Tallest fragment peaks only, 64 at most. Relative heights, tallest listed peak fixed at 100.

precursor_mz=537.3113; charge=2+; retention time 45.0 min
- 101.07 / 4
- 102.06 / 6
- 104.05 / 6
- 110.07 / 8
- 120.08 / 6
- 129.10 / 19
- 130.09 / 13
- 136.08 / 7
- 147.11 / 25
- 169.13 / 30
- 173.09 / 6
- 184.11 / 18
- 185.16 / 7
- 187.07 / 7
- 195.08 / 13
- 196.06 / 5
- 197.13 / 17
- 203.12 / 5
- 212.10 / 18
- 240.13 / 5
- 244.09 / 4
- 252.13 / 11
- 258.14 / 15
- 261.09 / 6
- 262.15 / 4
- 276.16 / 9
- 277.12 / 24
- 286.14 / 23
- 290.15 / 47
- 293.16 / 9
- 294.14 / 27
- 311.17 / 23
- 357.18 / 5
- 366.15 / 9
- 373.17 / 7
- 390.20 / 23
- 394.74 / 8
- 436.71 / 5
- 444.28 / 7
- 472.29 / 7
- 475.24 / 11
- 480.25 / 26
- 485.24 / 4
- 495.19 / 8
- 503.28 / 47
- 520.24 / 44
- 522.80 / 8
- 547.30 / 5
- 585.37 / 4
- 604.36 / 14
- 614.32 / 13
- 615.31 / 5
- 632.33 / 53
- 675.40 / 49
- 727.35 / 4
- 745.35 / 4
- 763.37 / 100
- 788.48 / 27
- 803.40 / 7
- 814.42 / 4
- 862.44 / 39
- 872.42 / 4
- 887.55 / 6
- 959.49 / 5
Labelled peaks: y1 +K 147.11, y5 604.36, y6 +A 675.40, y7 +I 788.48, y7 2+ 394.74, y8 +V 887.55, y8 2+ 444.28, b2 +AD 187.07, b3 +V 286.14, y1-H2O 129.10, y1-NH3 130.09, a3 258.14, imm. M 104.05
Possible identities:
* ADVIAGRMLK: 99%
Modified residues: none
Chemical formula: C46H84N14O13S
Monoisotopic mass: 1072.6063 Da
Backbone bonds with an ion: 5 of 9
From protein: Phytanoyl-CoA hydroxylase-interacting protein-like (Phyhipl, Q8BGT8)
Protein positions: 172-181
Precursor neutral mass: 1072.608 Da
Apparently also in the isolation window: NPVMELNEK [z=2] - b2 212.10, y2 276.16, b3 311.17, y3 390.20, y4 503.28, y5 632.33, y6 763.37, y7 862.44, y8 959.49

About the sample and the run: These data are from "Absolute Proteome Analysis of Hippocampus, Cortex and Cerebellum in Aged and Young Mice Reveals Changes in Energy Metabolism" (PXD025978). Sample source (organism): Mus musculus. Sample details: strain: C57BL/10J; extract: SDS lysate, MED FASP LysC and trypsin digest. Protease: trypsin. Mass spectrometer Q Exactive HF, fragmentation HCD.